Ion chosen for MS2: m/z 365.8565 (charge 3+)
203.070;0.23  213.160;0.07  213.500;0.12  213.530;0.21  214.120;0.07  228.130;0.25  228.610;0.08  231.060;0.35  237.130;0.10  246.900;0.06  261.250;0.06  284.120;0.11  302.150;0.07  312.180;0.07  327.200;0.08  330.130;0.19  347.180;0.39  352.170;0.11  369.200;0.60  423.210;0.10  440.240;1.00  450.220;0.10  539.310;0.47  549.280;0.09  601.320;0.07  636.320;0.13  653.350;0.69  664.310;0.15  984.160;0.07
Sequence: DDVINVAGHR, very high
PTMs: none | Formula: C45H74N16O16 | Calculated mass: 1094.5469 Da | Precursor mass error: +0.7 ppm | Explained intensity: 67% | Source protein: Acyl-CoA synthetase short-chain family member 3, mitochondrial (Acss3, A0A0G2K047) | Location: 552-561 | Observed mass: 1094.548 Da
Peak identities: y2 312.180, y3 369.200, y4 440.240, y5 539.310, y6 653.350, b2 231.060, b3 330.130, y3-NH3 352.170, y4-NH3 423.210, y6-NH3 636.320, a2 203.070, int. VI 213.160, int. NV 214.120

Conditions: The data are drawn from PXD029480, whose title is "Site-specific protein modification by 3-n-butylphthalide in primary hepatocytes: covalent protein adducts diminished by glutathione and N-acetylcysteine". The sample under study is from Rattus norvegicus. Proteolysis was carried out with trypsin. Run on Q Exactive HF-X.